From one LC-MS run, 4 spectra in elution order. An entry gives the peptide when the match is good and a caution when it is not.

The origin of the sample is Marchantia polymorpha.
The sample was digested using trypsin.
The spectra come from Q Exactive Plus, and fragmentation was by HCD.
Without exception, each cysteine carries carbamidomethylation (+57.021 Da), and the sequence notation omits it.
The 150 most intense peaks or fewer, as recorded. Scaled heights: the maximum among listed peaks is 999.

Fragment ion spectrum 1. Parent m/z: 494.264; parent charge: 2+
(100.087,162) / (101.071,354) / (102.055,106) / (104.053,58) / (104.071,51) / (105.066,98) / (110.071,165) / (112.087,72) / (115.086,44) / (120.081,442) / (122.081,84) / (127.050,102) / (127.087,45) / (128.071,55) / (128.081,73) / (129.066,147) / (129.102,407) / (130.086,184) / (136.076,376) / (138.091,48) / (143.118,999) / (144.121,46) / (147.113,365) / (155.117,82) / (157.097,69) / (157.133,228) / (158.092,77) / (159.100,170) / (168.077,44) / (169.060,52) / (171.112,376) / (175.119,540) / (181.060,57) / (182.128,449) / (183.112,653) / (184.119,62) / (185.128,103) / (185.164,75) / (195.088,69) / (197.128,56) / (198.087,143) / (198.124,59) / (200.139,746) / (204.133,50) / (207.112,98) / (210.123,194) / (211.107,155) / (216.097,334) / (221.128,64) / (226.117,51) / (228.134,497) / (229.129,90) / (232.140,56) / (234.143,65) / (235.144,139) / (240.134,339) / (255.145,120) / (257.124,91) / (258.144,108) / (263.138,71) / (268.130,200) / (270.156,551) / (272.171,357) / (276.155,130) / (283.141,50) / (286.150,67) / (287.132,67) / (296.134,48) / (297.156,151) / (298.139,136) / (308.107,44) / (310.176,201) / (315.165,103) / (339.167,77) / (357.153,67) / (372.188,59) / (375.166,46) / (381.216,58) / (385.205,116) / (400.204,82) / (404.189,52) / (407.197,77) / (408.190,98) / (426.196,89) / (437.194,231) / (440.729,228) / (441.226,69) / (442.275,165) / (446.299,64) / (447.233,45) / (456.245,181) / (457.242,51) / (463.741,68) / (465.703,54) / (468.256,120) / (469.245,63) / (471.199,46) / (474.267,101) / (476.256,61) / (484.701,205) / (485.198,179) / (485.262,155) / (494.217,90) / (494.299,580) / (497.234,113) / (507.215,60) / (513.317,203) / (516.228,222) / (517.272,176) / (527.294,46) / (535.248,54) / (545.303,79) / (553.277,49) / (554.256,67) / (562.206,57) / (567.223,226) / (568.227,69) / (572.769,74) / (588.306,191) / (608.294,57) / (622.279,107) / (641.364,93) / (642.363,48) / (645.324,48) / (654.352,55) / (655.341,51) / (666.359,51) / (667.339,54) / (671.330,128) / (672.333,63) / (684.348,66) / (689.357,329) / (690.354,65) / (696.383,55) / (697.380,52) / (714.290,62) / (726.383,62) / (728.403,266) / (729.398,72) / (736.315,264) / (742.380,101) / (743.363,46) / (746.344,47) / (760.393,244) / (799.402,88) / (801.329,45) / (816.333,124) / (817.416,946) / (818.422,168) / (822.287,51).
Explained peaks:
m/z 112.087: immonium R-NH3
m/z 143.118: a2
m/z 144.121: a2 iso1
m/z 158.092: y1-NH3
m/z 171.112: b2
m/z 175.119: y1
m/z 200.139: a3
m/z 210.123: b3-H2O
m/z 228.134: b3
m/z 372.188: y7-NH3++
m/z 400.204: y8-H2O++
m/z 404.189: y3
m/z 485.262: precursor-H2O++
m/z 517.272: y4
m/z 588.306: y5
m/z 689.357: y6
m/z 742.380: y7-H2O
m/z 743.363: y7-NH3
m/z 760.393: y7
m/z 799.402: y8-H2O
m/z 817.416: y8
m/z 818.422: y8 iso1
Candidate: AVGATALNDR (95%)
Monoisotopic mass: 986.5145 Da | Bonds covered: 7 of 9

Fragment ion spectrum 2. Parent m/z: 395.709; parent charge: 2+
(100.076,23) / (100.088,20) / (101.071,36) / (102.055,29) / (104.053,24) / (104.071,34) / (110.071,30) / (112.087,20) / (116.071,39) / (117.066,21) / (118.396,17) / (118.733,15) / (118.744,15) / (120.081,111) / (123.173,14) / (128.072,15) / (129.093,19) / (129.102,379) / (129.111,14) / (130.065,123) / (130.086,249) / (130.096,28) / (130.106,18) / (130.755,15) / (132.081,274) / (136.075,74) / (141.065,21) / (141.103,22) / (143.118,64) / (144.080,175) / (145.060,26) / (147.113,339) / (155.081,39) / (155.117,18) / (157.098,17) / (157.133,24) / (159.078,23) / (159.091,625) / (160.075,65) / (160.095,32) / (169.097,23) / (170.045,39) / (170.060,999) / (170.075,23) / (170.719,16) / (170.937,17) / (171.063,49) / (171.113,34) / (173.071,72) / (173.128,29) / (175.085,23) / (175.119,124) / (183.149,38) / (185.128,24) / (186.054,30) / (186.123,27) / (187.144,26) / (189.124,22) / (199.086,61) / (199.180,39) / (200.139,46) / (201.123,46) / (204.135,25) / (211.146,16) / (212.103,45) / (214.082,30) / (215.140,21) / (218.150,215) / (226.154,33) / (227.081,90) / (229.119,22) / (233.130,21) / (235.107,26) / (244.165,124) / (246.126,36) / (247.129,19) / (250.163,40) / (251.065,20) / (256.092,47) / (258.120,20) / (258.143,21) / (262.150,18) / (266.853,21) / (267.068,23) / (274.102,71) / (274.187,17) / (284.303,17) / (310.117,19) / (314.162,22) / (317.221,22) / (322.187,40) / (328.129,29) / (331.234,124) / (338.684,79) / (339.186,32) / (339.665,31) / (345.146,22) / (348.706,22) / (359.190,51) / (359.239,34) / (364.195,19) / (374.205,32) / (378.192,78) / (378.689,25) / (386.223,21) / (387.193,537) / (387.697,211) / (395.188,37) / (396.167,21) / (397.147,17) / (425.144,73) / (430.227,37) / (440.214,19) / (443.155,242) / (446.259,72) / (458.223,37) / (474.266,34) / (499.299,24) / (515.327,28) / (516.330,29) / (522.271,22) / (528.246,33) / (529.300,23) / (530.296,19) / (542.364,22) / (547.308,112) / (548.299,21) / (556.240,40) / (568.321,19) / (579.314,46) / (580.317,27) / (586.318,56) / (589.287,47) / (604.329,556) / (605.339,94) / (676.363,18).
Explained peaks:
m/z 129.102: y1-H2O
m/z 130.086: y1-NH3
m/z 147.113: y1
m/z 159.091: immonium W
m/z 160.095: immonium W iso1
m/z 200.139: y2-H2O
m/z 201.123: y2-NH3
m/z 218.150: y2
m/z 256.092: int GTD-H2O
m/z 274.102: int GTD
m/z 331.234: y3
m/z 387.193: precursor-NH3++
m/z 387.697: precursor-NH3++ iso1
m/z 446.259: y4
m/z 529.300: y5-H2O
m/z 547.308: y5
m/z 586.318: y6-H2O
m/z 604.329: y6
Candidate: WGTDLAK (98%)
Monoisotopic mass: 789.4021 Da | Bonds covered: 6 of 6 | From protein: GDSL esterase/lipase (AXG93_3524s1180, A0A176WTA8) | Residues: 150-156

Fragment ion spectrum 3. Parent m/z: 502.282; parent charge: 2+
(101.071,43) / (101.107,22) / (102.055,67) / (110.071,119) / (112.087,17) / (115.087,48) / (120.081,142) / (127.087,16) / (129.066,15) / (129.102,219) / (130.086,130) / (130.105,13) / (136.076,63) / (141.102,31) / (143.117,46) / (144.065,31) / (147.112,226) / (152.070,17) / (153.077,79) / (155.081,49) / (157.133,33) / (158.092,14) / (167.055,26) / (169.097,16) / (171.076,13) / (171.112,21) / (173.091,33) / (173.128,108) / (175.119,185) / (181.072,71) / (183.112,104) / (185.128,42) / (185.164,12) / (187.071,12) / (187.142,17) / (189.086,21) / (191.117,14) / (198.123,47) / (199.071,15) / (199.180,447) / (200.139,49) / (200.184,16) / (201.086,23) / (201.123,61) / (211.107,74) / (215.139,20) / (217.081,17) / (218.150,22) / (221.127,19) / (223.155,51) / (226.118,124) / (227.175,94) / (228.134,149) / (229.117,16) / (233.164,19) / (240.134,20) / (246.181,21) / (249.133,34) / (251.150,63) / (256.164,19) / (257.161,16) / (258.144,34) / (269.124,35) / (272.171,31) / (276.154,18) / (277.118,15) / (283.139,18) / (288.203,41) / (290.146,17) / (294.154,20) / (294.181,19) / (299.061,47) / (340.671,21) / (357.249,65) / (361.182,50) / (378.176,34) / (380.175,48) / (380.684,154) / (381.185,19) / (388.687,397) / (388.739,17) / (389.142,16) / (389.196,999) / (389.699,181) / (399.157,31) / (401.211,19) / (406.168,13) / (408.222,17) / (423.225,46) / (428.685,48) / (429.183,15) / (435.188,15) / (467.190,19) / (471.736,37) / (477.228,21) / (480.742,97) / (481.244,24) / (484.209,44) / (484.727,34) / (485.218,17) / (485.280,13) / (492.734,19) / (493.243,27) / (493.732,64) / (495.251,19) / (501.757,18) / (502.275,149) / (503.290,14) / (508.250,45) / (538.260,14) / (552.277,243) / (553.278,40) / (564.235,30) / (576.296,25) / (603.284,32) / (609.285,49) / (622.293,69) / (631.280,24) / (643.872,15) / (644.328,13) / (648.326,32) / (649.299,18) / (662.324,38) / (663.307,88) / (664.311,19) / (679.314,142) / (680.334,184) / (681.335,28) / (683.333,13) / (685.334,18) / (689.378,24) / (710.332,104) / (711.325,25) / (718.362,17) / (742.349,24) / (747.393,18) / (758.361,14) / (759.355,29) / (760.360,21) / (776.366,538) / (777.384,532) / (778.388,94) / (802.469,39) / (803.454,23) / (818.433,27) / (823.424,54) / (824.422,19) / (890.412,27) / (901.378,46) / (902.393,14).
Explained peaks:
m/z 101.071: immonium Q
m/z 101.107: immonium K
m/z 120.081: immonium F
m/z 129.102: y1-H2O
m/z 130.086: y1-NH3
m/z 130.105: y1-H2O iso1
m/z 147.112: y1
m/z 199.180: a2
m/z 200.184: a2 iso1
m/z 227.175: b2
m/z 283.139: int PQG
m/z 294.181: y2
m/z 340.671: y6++
m/z 380.684: y7-NH3++
m/z 381.185: y7-NH3++ iso1
m/z 389.196: y7++
m/z 389.699: y7++ iso1
m/z 406.168: int GSNF
m/z 408.222: y3
m/z 495.251: y4
m/z 552.277: y5
m/z 553.278: y5 iso1
m/z 631.280: int PQGSNF
m/z 662.324: y6-H2O
m/z 663.307: y6-NH3
m/z 664.311: y6-NH3 iso1
m/z 680.334: y6
m/z 681.335: y6 iso1
m/z 777.384: y7
m/z 778.388: y7 iso1
Candidate: LIPQGSNFK (95%)
Monoisotopic mass: 1002.5498 Da | Bonds covered: 7 of 8 | From protein: Uncharacterized protein (MARPO_0008s0082, A0A2R6XMG2) | Residues: 251-259

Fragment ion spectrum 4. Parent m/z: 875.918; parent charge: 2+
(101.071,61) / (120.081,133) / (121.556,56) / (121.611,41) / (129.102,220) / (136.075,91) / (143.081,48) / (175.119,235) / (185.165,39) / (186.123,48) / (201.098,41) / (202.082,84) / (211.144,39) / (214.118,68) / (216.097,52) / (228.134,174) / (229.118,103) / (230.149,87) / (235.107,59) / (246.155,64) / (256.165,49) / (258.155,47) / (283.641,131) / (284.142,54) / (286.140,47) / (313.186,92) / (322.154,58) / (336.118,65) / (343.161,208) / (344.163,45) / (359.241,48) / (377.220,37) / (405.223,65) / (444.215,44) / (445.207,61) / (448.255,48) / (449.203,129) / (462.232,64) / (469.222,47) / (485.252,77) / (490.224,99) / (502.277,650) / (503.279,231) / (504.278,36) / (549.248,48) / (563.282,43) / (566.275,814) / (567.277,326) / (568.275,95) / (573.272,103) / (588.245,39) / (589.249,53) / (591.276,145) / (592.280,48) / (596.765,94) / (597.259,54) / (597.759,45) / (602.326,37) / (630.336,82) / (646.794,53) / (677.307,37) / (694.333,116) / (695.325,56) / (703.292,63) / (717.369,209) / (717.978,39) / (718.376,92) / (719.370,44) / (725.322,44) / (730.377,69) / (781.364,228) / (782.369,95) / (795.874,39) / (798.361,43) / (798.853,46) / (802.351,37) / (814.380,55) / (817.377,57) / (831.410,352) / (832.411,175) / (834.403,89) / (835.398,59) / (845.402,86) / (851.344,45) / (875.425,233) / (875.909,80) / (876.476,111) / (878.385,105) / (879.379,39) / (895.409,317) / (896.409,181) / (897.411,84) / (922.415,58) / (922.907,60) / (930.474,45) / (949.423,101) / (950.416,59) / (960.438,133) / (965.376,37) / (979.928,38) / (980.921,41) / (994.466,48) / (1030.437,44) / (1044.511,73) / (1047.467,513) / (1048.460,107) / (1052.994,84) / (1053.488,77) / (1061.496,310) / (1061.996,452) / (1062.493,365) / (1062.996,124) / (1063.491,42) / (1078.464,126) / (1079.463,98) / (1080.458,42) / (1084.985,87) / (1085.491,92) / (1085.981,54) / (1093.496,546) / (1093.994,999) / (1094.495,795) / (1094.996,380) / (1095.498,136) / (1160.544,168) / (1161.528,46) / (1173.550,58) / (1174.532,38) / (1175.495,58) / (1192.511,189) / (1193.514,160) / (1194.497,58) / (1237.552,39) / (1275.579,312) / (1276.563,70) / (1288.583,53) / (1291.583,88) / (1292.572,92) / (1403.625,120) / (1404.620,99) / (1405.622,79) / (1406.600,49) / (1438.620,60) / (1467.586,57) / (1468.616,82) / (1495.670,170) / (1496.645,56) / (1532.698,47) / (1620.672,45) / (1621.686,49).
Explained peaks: no assignments
Candidate: unassigned